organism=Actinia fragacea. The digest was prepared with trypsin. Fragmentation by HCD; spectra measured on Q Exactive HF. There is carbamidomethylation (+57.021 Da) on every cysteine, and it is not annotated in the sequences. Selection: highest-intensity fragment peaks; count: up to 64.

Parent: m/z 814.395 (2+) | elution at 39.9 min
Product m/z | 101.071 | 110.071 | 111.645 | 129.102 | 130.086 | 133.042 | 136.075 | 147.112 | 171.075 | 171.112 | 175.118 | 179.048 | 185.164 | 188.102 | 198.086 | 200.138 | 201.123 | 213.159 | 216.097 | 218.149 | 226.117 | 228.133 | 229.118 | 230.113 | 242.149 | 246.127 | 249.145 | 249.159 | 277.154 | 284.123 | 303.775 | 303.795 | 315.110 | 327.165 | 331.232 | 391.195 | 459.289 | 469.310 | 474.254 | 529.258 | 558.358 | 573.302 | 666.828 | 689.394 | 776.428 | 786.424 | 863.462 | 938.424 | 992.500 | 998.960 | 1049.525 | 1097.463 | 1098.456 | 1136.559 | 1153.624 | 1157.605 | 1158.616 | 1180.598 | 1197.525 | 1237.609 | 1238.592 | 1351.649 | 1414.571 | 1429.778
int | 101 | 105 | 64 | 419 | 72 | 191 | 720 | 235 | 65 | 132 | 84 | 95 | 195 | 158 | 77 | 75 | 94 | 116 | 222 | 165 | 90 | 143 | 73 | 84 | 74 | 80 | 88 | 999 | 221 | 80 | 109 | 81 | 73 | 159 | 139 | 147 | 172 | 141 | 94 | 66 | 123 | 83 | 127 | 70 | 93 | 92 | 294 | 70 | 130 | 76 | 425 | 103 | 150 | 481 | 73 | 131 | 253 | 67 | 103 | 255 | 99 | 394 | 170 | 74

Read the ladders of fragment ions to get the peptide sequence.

The precursor ion (m/z 814.395, charge 2+) has a neutral mass of 1626.775 Da.

y ions: C-terminus first, starting mass water plus a proton (19.018):
y1 147.112: +128.094 = K
y2 218.149: +71.037 = A
y3 331.232: +113.083 = L/I
y4 459.289: +128.057 = Q
y5 558.358: +99.069 = V
y6 689.394: +131.036 = M
y7 776.428: +87.034 = S
y8 863.462: +87.034 = S
y9 992.500: +129.038 = E
y10 1049.525: +57.025 = G
y11 1136.559: +87.034 = S
y12 1237.609: +101.050 = T
y13 1351.649: +114.040 = N
Subtract the last y ion from the whole peptide (MH+): 276.13 = a gap that may be L/I + Y (this step gives no order)

Starting from a proton (1.007), the b series reads from the N-terminus:
b2 277.154: +276.147 = a gap that may be L/I + Y (this step gives no order)
b3 391.195: +114.041 = N

Combined: (276.147 Da)NTSGESSMVQLAK. These steps give only the mass of each gap. I and L are not distinguished.

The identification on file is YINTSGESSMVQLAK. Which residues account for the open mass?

276.147 Da is YI, whose residues add up to 276.147.
Whole peptide: calculated 1626.792 Da, measured 1626.775.

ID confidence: 90%
Matched peaks: immonium Q 101.071, y1-H2O 129.102, y1-NH3 130.086, immonium Y 136.075, y1 147.112, NT-CO internal 188.102, NT-H2O internal 198.086, y2-H2O 200.138, y2-NH3 201.123, NT internal 216.097, y2 218.149, IN internal 228.133, QL internal 242.149, a2 249.159, b2 277.154, y3 331.232, b3 391.195, y4 459.289, y5 558.358, y6 689.394, y7 776.428, y8 863.462, y9 992.500, y10 1049.525, y11 1136.559, y12 1237.609, y13 1351.649